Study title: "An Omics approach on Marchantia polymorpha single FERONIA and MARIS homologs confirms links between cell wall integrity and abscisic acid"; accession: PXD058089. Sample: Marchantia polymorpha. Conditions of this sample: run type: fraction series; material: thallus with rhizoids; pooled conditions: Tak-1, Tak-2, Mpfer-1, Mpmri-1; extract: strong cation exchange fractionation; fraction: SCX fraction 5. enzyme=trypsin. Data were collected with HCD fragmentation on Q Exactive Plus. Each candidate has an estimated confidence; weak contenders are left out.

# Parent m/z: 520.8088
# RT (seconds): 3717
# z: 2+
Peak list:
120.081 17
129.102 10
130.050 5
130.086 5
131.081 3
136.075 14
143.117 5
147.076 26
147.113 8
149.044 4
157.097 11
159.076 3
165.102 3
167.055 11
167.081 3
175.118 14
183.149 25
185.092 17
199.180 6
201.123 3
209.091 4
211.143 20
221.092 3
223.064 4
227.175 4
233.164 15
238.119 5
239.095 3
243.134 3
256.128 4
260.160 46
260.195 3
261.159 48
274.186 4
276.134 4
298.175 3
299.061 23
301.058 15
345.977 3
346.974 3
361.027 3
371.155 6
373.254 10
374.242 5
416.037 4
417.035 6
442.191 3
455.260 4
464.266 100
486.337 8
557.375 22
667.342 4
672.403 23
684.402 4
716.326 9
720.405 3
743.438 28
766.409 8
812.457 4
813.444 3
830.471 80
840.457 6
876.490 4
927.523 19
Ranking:
  LPSADAIVVR: 99%
Modifications: none | Calculated mass: 1039.6026 Da | Precursor mass error: +0.4 ppm | Matched intensity: 54% | Protein match: Saccharopine dehydrogenase NADP binding domain-containing protein (AXG93_3911s1550, A0A176W4K9) | Position in protein: 247-256 | Protein's organism: Marchantia polymorpha | Precursor neutral mass: 1039.603 Da
Annotated peaks:
| m/z | ion |
|---|---|
| 464.266 | y9^2+ |
| 830.471 | y8 |
| 743.438 | y7 |
| 183.149 | a2 |
| 672.403 | y6 |
| 557.375 | y5 |
| 211.143 | b2 |
| 927.523 | y9 |
| 185.092 | int. PS |
| 175.118 | y1 |
| 157.097 | int. PS-CO |
| 373.254 | y3 |
| 486.337 | y4 |
| 371.155 | int. PSAD |
| 238.119 | int. PSA-H2O |
| 256.128 | int. PSA |
| 274.186 | y2 |
| 455.260 | y9-H2O^2+ |
| 812.457 | y8-H2O |
| 159.076 | int. SA |
| 167.081 | int. PS-H2O |
| 131.081 | int. SA-CO |
| 442.191 | int. PSADA |
| 298.175 | b3 |
| 813.444 | y8-NH3 |